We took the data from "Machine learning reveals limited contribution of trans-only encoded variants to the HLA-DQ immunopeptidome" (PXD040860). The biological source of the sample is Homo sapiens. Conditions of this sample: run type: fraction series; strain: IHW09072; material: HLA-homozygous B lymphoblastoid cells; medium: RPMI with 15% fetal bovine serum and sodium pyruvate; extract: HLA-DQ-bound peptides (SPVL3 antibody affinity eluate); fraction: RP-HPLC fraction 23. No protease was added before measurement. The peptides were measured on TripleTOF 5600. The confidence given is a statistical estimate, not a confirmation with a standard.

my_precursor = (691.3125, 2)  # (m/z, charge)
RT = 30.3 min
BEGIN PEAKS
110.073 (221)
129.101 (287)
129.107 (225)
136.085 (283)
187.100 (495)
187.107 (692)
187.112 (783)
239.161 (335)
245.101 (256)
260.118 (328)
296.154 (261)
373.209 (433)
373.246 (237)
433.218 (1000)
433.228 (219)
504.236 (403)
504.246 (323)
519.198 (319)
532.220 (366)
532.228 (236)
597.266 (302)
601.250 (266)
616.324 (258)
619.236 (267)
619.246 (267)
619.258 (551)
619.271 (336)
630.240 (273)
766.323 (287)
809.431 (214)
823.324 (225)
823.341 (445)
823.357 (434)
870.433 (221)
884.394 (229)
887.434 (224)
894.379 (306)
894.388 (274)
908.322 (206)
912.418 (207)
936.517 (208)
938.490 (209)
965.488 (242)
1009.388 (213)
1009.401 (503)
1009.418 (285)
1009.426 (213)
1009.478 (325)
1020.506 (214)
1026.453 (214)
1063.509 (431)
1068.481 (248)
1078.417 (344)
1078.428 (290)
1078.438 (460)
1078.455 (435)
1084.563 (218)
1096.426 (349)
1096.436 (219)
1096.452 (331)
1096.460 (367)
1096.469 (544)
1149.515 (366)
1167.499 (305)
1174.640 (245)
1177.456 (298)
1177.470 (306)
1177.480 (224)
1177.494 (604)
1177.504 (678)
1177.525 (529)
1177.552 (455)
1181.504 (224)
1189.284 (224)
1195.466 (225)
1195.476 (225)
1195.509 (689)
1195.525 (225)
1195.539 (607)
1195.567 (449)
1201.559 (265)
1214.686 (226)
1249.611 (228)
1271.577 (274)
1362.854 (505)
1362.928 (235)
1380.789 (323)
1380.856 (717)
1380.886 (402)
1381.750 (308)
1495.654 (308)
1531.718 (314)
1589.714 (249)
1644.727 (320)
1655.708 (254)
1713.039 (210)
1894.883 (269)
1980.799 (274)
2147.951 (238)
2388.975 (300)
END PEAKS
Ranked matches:
1. (-17.03)-QPWHSFGADSVPA (confident, 99%)
Modifications: cyclisation to pyroglutamate on the N-terminus | Formula: C64H84N16O19 | Calculated mass: 1380.6099 Da | Precursor mass error: +0.4 ppm | Matched intensity: 19% | Backbone bonds with an ion: 8 of 12 | From protein: Amyloid-beta precursor protein (APP, P05067) | Protein's organism: Homo sapiens | Residues the ladder does not order: Q1-H4, P12-A13
Interpreted peaks:
187.107  y2
1195.509  b11
1177.504  b11-H2O
619.258  b5
1078.438  b10-H2O
823.357  b7
373.209  y4
504.236  a4
1096.452  b10
766.323  b6
1009.418  b9
894.388  b8
601.250  b5-H2O
532.228  b4
110.073  immonium H